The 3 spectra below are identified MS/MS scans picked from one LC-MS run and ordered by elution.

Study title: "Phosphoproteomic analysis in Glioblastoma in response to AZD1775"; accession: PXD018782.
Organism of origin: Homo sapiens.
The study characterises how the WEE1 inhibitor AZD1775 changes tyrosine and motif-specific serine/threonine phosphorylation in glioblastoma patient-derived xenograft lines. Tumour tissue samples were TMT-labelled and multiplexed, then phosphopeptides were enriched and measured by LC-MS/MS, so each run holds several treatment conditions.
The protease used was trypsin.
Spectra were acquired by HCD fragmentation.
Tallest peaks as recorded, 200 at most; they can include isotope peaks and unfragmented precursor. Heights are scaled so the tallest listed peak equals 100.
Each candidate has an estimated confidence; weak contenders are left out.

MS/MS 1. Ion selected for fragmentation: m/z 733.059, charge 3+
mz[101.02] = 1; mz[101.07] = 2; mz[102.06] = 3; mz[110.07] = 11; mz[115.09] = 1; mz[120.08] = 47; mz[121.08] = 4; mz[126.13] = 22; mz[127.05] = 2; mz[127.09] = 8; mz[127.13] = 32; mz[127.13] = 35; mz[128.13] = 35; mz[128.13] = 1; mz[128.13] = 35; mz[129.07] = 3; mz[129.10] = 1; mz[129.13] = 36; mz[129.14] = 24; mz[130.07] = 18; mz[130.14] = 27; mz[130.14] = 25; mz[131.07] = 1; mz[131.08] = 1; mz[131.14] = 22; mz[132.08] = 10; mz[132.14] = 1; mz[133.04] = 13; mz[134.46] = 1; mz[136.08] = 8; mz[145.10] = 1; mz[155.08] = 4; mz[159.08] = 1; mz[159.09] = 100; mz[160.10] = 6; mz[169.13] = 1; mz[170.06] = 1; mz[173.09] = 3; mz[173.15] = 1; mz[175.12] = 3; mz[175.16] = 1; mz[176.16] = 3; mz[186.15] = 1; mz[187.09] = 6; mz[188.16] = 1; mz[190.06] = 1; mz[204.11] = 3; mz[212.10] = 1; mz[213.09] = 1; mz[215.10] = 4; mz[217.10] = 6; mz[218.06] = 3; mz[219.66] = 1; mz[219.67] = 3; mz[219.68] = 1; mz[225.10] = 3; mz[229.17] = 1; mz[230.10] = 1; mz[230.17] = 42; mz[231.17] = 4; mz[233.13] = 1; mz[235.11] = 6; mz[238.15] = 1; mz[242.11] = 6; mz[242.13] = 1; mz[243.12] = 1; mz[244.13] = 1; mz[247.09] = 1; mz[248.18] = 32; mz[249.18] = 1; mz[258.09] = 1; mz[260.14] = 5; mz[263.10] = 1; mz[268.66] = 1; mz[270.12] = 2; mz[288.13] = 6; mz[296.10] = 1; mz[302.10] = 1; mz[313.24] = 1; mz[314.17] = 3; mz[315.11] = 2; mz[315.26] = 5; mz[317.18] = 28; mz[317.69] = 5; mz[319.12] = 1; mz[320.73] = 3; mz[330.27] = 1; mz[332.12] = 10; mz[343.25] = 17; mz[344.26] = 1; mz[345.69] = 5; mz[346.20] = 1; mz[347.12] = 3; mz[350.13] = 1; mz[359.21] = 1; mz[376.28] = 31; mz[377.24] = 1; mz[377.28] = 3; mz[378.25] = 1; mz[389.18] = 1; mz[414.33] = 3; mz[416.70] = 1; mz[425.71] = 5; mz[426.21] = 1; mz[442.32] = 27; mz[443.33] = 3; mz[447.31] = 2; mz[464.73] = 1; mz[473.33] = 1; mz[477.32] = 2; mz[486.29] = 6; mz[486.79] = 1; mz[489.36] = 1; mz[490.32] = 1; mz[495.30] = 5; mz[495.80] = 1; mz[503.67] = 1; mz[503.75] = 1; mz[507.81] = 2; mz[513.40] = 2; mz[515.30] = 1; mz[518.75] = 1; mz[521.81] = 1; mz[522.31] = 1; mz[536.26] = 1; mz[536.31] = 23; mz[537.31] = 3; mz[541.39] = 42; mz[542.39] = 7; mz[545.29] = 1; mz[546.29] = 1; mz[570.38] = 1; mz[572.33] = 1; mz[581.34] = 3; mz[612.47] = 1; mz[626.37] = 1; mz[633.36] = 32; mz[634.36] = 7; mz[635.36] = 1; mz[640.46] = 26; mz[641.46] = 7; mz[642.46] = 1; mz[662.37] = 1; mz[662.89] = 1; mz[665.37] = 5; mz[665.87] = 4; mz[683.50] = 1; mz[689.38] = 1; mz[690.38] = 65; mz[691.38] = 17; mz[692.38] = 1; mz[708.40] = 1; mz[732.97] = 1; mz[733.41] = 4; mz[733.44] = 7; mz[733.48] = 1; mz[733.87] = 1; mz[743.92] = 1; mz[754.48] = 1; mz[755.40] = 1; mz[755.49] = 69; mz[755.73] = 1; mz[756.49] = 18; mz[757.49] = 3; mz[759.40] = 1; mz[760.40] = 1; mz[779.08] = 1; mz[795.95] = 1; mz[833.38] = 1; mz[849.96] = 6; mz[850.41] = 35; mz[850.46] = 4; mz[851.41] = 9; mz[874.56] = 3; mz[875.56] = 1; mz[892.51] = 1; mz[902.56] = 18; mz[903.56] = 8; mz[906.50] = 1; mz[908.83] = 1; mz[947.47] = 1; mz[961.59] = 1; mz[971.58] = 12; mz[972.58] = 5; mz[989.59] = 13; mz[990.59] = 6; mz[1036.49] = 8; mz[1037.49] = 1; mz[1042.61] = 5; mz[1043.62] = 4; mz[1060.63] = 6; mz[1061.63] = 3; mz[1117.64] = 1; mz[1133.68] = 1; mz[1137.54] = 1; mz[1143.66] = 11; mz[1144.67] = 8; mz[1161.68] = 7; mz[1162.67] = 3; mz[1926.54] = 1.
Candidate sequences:
- [+229.1629]-LVVVDFSATWC[+57.0215]GPC[+57.0215]K[+229.1629] (prob. 0.99)
Annotation: y(1) = 376.28, y(2) = 536.31, y(2)++ = 268.66, y(3) = 633.36, y(3)++ = 317.18, y(4) = 690.38, y(4)++ = 345.69, y(5) = 850.41, y(5)++ = 425.71, y(6) = 1036.49, y(6)++ = 518.75, y(7) = 1137.54, b(1) = 343.25, b(2) = 442.32, b(3) = 541.39, b(4) = 640.46, b(5) = 755.49, b(6) = 902.56, b(7) = 989.59, b(8) = 1060.63, b(9) = 1161.68, y(5)-NH3 = 833.38, b(7)-H2O = 971.58, b(8)-H2O = 1042.61, b(9)-H2O = 1143.66, a(1) = 315.26, a(2) = 414.33, a(3) = 513.40, a(4) = 612.47, a(6) = 874.56, a(7) = 961.59, a(9) = 1133.68, GP-CO internal = 127.09, SA-CO internal = 131.08, AT-CO internal = 145.10, GP internal = 155.08, SA internal = 159.08, AT internal = 173.09, C[+57.0215]G-CO internal = 190.06, VD internal = 215.10, FS-H2O internal = 217.10, C[+57.0215]G internal = 218.06, PC[+57.0215]-CO internal = 230.10, FS internal = 235.11, PC[+57.0215] internal = 258.09, TW-CO internal = 260.14, DF internal = 263.10, TW-H2O internal = 270.12, TW internal = 288.13, VVD internal = 314.17, C[+57.0215]GP internal = 315.11, WC[+57.0215]-CO internal = 319.12, DFS-H2O internal = 332.12, WC[+57.0215] internal = 347.12, DFS internal = 350.13, immonium F = 120.08, immonium C(cam) = 133.04, immonium W = 159.09, cleaved tag = 230.17, tag reporter = 126.13, tag reporter = 127.13, tag reporter = 127.13, tag reporter = 128.13, tag reporter = 128.13, tag reporter = 128.13, tag reporter = 129.13, tag reporter = 129.14, tag reporter = 130.14, tag reporter = 130.14, tag reporter = 131.14, immonium F isotope = 121.08, tag reporter isotope = 132.14, immonium W isotope = 160.10, cleaved tag isotope = 231.17, y(3)++ isotope = 317.69, b(1) isotope = 344.26, y(4)++ isotope = 346.20, y(1) isotope = 377.28, y(5)++ isotope = 426.21, b(2) isotope = 443.33, y(2) isotope = 537.31, b(3) isotope = 542.39, y(3) isotope = 634.36, b(4) isotope = 641.46, b(4) 2nd isotope = 642.46, y(4) isotope = 691.38, b(5) isotope = 756.49, b(5) 2nd isotope = 757.49, y(5) isotope = 851.41, a(6) isotope = 875.56, b(6) isotope = 903.56, b(7)-H2O isotope = 972.58, b(7) isotope = 990.59, y(6) isotope = 1037.49, b(8)-H2O isotope = 1043.62, b(8) isotope = 1061.63, b(9)-H2O isotope = 1144.67, b(9) isotope = 1162.67

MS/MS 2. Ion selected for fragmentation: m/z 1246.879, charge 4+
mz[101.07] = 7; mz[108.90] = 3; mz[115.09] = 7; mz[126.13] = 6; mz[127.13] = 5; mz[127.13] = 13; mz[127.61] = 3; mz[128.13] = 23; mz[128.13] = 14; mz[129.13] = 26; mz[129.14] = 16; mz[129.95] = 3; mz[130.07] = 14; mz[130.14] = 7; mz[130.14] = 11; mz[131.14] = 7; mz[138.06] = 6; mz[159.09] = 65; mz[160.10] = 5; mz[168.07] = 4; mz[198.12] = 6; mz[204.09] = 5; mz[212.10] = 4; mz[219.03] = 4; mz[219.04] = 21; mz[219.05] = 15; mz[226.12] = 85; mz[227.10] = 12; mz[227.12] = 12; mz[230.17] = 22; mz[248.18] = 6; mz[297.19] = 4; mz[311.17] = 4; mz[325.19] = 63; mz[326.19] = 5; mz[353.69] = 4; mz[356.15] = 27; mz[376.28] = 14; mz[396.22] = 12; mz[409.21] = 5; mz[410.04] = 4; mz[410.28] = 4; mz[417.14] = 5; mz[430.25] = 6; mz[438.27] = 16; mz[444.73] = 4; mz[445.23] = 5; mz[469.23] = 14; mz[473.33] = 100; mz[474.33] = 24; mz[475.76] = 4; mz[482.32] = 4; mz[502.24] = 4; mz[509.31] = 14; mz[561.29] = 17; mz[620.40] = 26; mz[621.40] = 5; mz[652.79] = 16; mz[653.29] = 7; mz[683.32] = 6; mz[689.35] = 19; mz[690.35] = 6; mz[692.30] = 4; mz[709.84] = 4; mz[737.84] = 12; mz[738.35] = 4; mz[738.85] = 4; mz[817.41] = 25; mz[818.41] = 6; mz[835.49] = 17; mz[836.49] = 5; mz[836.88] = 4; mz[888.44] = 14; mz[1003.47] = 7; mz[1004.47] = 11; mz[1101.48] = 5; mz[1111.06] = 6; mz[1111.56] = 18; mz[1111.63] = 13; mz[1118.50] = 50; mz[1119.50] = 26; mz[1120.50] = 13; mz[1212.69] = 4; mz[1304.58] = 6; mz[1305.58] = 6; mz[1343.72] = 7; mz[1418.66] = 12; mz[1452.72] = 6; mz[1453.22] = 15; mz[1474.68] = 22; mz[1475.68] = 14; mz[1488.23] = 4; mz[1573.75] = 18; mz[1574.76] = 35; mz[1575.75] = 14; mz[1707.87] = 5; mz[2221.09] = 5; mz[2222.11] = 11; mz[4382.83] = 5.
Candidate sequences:
- [+229.1629]-EAMQQADDWLGVPQVIAPEEIVDPNVDEHSVMTYLSQFPK[+229.1629] (prob. 0.90)
Annotation: y(1) = 376.28, y(2) = 473.33, y(3) = 620.40, y(5) = 835.49, y(7) = 1111.63, y(8) = 1212.69, y(9) = 1343.72, y(17)++ = 1111.06, b(2) = 430.25, b(3) = 561.29, b(4) = 689.35, b(5) = 817.41, b(6) = 888.44, b(7) = 1003.47, b(8) = 1118.50, b(9) = 1304.58, b(11) = 1474.68, b(12) = 1573.75, b(8)-NH3 = 1101.48, PQ-CO internal = 198.12, PN internal = 212.10, PQ internal = 226.12, PE internal = 227.10, PNV internal = 311.17, VPQ internal = 325.19, PEE internal = 356.15, DDW internal = 417.14, PQVI internal = 438.27, PEEI internal = 469.23, PQVIA internal = 509.31, PEEIVD internal = 683.32, PNVDEH internal = 692.30, immonium Q = 101.07, immonium W = 159.09, cleaved tag = 230.17, tag reporter = 126.13, tag reporter = 127.13, tag reporter = 127.13, tag reporter = 128.13, tag reporter = 128.13, tag reporter = 129.13, tag reporter = 129.14, tag reporter = 130.14, tag reporter = 130.14, tag reporter = 131.14, immonium W isotope = 160.10, PQ internal isotope = 227.12, VPQ internal isotope = 326.19, y(2) isotope = 474.33, y(3) isotope = 621.40, b(4) isotope = 690.35, b(5) isotope = 818.41, y(5) isotope = 836.49, b(8) isotope = 1119.50, b(8) 2nd isotope = 1120.50, b(9) isotope = 1305.58, b(11) isotope = 1475.68

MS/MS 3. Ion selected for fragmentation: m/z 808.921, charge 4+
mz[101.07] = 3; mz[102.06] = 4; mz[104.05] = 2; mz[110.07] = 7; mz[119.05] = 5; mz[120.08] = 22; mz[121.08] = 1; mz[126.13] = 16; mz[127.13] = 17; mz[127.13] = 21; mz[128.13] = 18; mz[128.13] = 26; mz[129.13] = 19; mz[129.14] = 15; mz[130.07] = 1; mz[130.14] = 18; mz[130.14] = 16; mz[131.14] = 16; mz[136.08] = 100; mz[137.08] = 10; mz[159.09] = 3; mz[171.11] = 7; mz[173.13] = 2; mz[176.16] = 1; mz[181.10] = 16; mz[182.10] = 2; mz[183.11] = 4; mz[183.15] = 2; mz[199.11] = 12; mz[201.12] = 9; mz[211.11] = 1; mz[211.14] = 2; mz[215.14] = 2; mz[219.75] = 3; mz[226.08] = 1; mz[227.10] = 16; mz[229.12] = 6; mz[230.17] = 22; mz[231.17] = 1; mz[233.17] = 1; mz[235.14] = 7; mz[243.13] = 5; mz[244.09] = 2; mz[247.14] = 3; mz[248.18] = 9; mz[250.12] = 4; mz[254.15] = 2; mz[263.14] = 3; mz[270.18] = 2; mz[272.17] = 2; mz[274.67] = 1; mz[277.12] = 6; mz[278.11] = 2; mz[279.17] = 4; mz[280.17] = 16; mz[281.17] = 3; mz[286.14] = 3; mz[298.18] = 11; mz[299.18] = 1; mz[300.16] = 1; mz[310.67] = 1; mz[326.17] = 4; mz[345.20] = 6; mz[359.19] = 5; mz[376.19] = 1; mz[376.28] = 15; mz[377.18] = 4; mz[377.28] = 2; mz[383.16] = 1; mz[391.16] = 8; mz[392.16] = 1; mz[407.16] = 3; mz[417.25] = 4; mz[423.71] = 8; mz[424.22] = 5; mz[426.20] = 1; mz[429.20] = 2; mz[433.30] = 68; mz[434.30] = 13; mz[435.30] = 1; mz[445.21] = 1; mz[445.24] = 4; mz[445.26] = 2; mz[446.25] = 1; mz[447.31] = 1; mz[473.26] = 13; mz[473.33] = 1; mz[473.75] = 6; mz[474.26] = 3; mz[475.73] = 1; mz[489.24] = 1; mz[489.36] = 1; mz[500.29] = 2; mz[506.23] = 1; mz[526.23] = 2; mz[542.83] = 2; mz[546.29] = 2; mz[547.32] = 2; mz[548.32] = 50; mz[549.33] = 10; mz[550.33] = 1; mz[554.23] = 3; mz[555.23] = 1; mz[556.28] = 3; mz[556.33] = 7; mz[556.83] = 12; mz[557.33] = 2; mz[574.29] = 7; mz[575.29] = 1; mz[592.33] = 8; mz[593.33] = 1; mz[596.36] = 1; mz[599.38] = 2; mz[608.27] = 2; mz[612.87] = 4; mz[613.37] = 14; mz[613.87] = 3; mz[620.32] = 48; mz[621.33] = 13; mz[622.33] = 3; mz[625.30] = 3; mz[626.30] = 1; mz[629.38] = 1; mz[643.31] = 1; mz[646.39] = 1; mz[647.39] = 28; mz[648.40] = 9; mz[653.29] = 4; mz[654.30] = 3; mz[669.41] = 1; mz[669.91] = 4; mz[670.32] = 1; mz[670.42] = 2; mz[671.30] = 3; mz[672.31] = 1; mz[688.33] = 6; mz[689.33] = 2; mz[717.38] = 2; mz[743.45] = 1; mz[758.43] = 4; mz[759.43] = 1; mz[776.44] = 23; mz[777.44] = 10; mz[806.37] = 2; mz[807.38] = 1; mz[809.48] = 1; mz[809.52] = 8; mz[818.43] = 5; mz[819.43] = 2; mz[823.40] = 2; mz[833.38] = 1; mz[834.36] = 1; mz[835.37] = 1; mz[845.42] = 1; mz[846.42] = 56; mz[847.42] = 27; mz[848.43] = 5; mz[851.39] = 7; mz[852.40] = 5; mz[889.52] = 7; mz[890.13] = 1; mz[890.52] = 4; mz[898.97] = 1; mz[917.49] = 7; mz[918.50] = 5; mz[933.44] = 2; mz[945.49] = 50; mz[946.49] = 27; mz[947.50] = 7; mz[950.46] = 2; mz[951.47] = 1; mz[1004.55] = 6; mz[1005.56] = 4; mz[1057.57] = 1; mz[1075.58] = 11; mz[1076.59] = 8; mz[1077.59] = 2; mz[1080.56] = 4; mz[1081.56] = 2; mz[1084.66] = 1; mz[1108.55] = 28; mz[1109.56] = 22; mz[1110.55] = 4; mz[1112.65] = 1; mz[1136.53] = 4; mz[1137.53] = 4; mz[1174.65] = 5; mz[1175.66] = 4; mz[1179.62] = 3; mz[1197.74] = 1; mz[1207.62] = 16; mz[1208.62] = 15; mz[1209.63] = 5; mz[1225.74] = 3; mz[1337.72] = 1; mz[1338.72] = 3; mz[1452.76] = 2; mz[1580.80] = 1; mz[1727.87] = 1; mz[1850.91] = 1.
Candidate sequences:
- [+229.1629]-DQFPEVYVPTVFENYVADIEVDGK[+229.1629] with an M+1 precursor (prob. 0.90)
Annotation: y(1) = 376.28, y(2) = 433.30, y(3) = 548.32, y(3)++ = 274.67, y(4) = 647.39, y(5) = 776.44, y(6) = 889.52, y(6)++ = 445.26, y(7) = 1004.55, y(8) = 1075.58, y(9) = 1174.65, y(10) = 1337.72, y(12) = 1580.80, y(13) = 1727.87, b(1) = 345.20, b(2) = 473.26, b(3) = 620.32, b(4) = 717.38, b(5) = 846.42, b(6) = 945.49, b(7) = 1108.55, b(8) = 1207.62, y(4)-H2O = 629.38, y(5)-H2O = 758.43, y(8)-H2O = 1057.57, a(3) = 592.33, a(5) = 818.43, a(6) = 917.49, a(7) = 1080.56, a(8) = 1179.62, VA internal = 171.11, TV-CO internal = 173.13, PT-H2O internal = 181.10, TV-H2O internal = 183.11, PT internal = 199.11, TV internal = 201.12, EV-H2O internal = 211.11, IE-CO internal = 215.14, EN-H2O internal = 226.08, PE internal = 227.10, EV internal = 229.12, VY-CO internal = 235.14, IE internal = 243.13, EN internal = 244.09, VF internal = 247.14, NY-CO internal = 250.12, VY internal = 263.14, FE internal = 277.12, NY internal = 278.11, VPT-H2O internal = 280.17, VAD internal = 286.14, VPT internal = 298.18, ADI internal = 300.16, PEV internal = 326.17, VFE internal = 376.19, NYV internal = 377.18, FEN internal = 391.16, ENY internal = 407.16, ADIE internal = 429.20, PTVF internal = 445.24, PEVY internal = 489.24, ENYV internal = 506.23, FENY internal = 554.23, PTVFE internal = 574.29, PTVFEN internal = 688.33, immonium Q = 101.07, immonium E = 102.06, immonium F = 120.08, immonium Y = 136.08, cleaved tag = 230.17, tag reporter = 126.13, tag reporter = 127.13, tag reporter = 127.13, tag reporter = 128.13, tag reporter = 128.13, tag reporter = 129.13, tag reporter = 129.14, tag reporter = 130.14, tag reporter = 130.14, tag reporter = 131.14, immonium F isotope = 121.08, immonium Y isotope = 137.08, PT-H2O internal isotope = 182.10, cleaved tag isotope = 231.17, VPT-H2O internal isotope = 281.17, VPT internal isotope = 299.18, y(1) isotope = 377.28, FEN internal isotope = 392.16, y(2) isotope = 434.30, y(2) 2nd isotope = 435.30, PTVF internal isotope = 446.25, b(2) isotope = 474.26, y(3) isotope = 549.33, y(3) 2nd isotope = 550.33, FENY internal isotope = 555.23, PTVFE internal isotope = 575.29, a(3) isotope = 593.33, b(3) isotope = 621.33, b(3) 2nd isotope = 622.33, y(4) isotope = 648.40, PTVFEN internal isotope = 689.33, y(5)-H2O isotope = 759.43, y(5) isotope = 777.44, a(5) isotope = 819.43, b(5) isotope = 847.42, b(5) 2nd isotope = 848.43, y(6) isotope = 890.52, a(6) isotope = 918.50, b(6) isotope = 946.49, b(6) 2nd isotope = 947.50, y(7) isotope = 1005.56, y(8) isotope = 1076.59, y(8) 2nd isotope = 1077.59, a(7) isotope = 1081.56, b(7) isotope = 1109.56, b(7) 2nd isotope = 1110.55, y(9) isotope = 1175.66, b(8) isotope = 1208.62, b(8) 2nd isotope = 1209.63, y(10) isotope = 1338.72